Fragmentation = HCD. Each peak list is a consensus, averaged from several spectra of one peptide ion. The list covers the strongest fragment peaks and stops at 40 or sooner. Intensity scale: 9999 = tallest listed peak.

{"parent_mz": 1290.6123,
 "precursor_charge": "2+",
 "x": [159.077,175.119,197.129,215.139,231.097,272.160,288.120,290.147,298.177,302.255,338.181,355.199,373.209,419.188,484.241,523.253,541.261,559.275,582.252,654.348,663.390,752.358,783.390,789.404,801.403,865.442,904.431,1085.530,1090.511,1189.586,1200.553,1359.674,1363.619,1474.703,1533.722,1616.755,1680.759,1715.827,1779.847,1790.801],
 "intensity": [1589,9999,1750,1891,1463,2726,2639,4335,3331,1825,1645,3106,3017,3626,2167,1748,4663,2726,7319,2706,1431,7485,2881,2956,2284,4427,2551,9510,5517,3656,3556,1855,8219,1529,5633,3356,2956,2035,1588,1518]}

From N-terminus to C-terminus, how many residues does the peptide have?
23 residues long.

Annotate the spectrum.
159.077 b2; 175.119 y1; 197.129 LT-H2O internal; 215.139 LT internal; 231.097 TE internal; 272.160 b3; 288.120 TEG internal; 290.147 y2; 355.199 b4-H2O; 373.209 b4; 419.188 y3; 484.241 b5-H2O; 541.261 b6-H2O; 559.275 b6; 582.252 y4; 654.348 b7-H2O; 752.358 y6; 783.390 b8-H2O; 801.403 b8; 865.442 y7; 1085.530 y9; 1200.553 y10; 1363.619 y11; 1533.722 y13; 1616.755 y14-CH4SO; 1680.759 y14; 1715.827 y15-CH4SO

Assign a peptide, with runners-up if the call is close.
SALTEGLEVM[Oxidation]GIYDGYLGLYEDR - very strong

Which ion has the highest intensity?
m/z 175.119: y1, the last residue (R), charge 1+.

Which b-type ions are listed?
b2, b3, b4, b6 and b8.

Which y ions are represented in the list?
y1, y2, y3, y4, y6, y7, y9, y10, y11, y13 and y14.